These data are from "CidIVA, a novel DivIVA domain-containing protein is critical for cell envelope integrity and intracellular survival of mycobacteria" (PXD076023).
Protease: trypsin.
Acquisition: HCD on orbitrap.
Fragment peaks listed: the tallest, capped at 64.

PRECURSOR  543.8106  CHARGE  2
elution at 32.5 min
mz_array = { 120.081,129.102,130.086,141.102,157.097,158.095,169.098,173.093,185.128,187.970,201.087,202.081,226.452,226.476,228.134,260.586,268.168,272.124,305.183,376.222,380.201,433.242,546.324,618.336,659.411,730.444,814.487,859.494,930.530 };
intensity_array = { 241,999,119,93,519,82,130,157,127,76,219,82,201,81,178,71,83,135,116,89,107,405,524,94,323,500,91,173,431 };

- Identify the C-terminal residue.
  Lysine, symbol K.

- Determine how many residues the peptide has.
  Number of residues: 12.

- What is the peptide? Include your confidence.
    GVAEAIIGATGK, 95%

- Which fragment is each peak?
  305.183	y3 +TGK
376.222	y4 +A
433.242	y5 +G
546.324	y6 +I
659.411	y7 +I
730.444	y8 +A
859.494	y9 +E
930.530	y10 +A
157.097	b2 +GV
228.134	b3 +A
130.086	y1-NH3
129.102	a2
173.093	AT internal
185.128	AI internal
201.087	AE internal
272.124	AEA internal

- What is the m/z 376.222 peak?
  m/z: 376.222 | Ion: y4 | Description: the last 4 residues (ATGK), charge 1+

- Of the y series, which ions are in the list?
  y3, y4, y5, y6, y7, y8, y9 and y10.